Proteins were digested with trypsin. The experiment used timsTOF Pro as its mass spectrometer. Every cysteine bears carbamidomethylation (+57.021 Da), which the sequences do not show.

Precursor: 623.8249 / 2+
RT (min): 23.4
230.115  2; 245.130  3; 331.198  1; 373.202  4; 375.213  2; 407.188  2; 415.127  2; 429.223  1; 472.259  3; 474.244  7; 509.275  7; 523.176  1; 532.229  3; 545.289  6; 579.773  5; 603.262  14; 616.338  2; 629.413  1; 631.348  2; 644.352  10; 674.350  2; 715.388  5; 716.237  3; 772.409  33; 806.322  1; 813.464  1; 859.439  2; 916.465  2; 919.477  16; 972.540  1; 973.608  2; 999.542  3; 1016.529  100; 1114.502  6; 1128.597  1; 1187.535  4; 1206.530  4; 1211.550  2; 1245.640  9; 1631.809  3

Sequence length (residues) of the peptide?
12 amino acid residues.

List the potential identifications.
MVPFGAVAGQNR (confidence 99%)

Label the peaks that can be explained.
474.244	y4
644.352	y6
715.388	y7
772.409	y8
919.477	y9
1016.529	y10
245.130	int PF
472.259	int PFGAV

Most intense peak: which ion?
m/z 1016.529 = y10; the last 10 residues (PFGAVAGQNR), charge 1+.